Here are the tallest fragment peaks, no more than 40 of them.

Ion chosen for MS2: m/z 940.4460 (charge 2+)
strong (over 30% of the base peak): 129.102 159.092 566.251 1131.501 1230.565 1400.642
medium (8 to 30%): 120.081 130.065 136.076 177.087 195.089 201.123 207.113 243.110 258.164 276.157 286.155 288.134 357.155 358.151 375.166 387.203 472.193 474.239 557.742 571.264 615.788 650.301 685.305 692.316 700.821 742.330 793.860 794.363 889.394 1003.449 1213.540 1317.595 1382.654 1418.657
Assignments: 120.08 is immonium F | 136.08 is immonium Y | 159.09 is immonium W | 177.09 is y2 | 195.09 is b2 | 201.12 is int VT | 243.11 is int NQ | 276.16 is y3 | 286.16 is int WV | 288.13 is int TW | 357.16 is int STW-H2O | 358.15 is b3 | 375.17 is int STW | 387.20 is int TWV | 472.19 is b4 | 557.74 is b10-NH3 2+ | 566.25 is b10 2+ | 571.26 is b5 | 615.79 is b11 2+ | 650.30 is b12-H2O 2+ | 685.31 is b6 | 700.82 is b13-H2O 2+ | 742.33 is b7 | 793.86 is b14-H2O 2+ | 794.36 is b14-NH3 2+ | 889.39 is b8 | 1003.45 is b9 | 1131.50 is b10 | 1213.54 is b11-NH3 | 1230.57 is b11 | 1317.60 is b12 | 1400.64 is b13-H2O | 1418.66 is b13
Best candidate: GHYNVNGFNQVSTWVTG
Estimated probability: 99%
Runners-up: nothing close
PTMs: none | Elemental formula: C84H118N24O26 | Calculated mass: 1878.8649 Da | Bond coverage: 14 of 16 | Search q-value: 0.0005 | Source protein: Tungsten-containing formylmethanofuran dehydrogenase 2 subunit B (fwdB, Q6LWL8) | Protein positions: 292-308 | Observed mass: 1878.877 Da | Order taken from the database: G1-H2, T16-G17

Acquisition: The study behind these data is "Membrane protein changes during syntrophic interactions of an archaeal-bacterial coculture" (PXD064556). Species in the dataset: Nitratidesulfovibrio vulgaris str. Hildenborough and Methanococcus maripaludis S2. The sample: treatment: monoculture; material: whole cells; medium: CCMA medium, anaerobic, 37 °C; time: stationary phase. Protein digestion was performed with trypsin. The instrument in this experiment was Orbitrap Exploris 480; ions were fragmented by HCD.